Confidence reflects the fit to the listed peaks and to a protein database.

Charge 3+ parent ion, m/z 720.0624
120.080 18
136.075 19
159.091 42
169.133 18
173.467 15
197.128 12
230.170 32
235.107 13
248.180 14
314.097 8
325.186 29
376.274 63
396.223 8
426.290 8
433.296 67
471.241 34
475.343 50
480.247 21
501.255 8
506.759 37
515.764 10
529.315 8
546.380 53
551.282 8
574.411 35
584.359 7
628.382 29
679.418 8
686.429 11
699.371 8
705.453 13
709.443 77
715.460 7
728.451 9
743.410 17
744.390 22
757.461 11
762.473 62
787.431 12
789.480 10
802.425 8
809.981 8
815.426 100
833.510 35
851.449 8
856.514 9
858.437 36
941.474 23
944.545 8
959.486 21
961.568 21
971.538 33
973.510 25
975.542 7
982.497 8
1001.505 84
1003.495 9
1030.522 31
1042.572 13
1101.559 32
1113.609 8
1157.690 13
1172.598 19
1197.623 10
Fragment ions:
159.09 → immonium W
169.13 → internal PV-CO
197.13 → internal PV
230.17 → tag ion
325.19 → internal PVQ
376.27 → y1
396.22 → internal PVQA
426.29 → b2
475.34 → y2
574.41 → y3
584.36 → b4
705.45 → y4
744.39 → b5
762.47 → y5
787.43 → a6
815.43 → b6
833.51 → y6
858.44 → y14-NH3^2
944.55 → y7-NH3
961.57 → y7
973.51 → a7
1001.51 → b7
1157.69 → y9
1197.62 → b9
Ranking:
1. (+229.16)-PVASC(+57.02)AWPVQAGMVVK(+229.16) (fairly confident, 90%)
Mods: a TMT 6/10/11-plex tag on the N-terminus, carbamidomethylation on C5 and a TMT 6/10/11-plex tag on K16 | Elemental formula: C92[13C]8H162N22[15N]2O24S2 | Theoretical neutral mass: 2157.1844 Da | Precursor error: -8.8 ppm | Matched intensity: 50% | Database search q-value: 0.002 | Protein match: NADH-ubiquinone oxidoreductase 78 kDa subunit, mitochondrial (CTHT_0005960, G0RYA1) | Precursor neutral mass: 2157.165 Da

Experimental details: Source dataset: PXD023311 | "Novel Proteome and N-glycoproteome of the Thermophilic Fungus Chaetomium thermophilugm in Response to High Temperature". Sample organism: Thermochaetoides thermophila. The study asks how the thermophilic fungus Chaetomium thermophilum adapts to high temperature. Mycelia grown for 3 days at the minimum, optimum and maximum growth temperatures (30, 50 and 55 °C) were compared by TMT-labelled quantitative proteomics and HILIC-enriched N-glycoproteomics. Sample details: strain: CGMCC 3.17990; material: mycelium; medium: CCM medium; time: 3 days growth; temperature: 30, 50 and 55 °C mixed in one TMT set; fraction: 10. Digestion: trypsin. Setup: Q Exactive Plus, HCD.